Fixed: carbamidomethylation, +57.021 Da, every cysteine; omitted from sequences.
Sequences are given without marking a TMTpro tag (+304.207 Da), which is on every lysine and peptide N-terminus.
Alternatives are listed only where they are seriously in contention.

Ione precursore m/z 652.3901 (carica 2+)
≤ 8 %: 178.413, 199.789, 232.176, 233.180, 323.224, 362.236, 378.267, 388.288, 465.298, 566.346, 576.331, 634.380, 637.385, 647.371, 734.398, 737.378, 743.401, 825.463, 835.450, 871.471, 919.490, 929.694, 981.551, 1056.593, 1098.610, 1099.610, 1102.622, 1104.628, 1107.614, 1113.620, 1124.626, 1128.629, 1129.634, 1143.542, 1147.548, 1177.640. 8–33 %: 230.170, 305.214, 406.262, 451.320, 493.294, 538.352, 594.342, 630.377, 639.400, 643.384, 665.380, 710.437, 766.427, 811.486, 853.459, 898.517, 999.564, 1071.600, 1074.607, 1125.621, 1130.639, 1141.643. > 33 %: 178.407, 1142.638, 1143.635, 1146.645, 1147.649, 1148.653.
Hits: {"TSTATSK": "99%"}
Formula: C43[13C]14H100N10[15N]4O19
Calculated mass: 1302.7640 Da
Mass error: +1.2 ppm
Explained intensity: 28%
Backbone bonds with an ion: 6 of 6
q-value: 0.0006
Observed mass: 1302.766 Da
Order taken from the database: none
Interpreted peaks: 305.214 = tag ion; 378.267 = a1; 406.262 = b1; 451.320 = y1; 465.298 = a2; 493.294 = b2; 538.352 = y2; 566.346 = a3; 576.331 = b3-H2O; 594.342 = b3; 637.385 = a4; 639.400 = y3; 643.384 = parent-H2O²⁺; 647.371 = b4-H2O; 665.380 = b4; 710.437 = y4; 766.427 = b5; 811.486 = y5; 825.463 = a6; 835.450 = b6-H2O; 853.459 = b6; 898.517 = y6

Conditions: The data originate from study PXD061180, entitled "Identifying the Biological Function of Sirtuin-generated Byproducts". The sample comes from Homo sapiens. Protein digestion was performed with trypsin. The mass spectrometer used was Orbitrap Fusion Lumos, with HCD as the fragmentation method.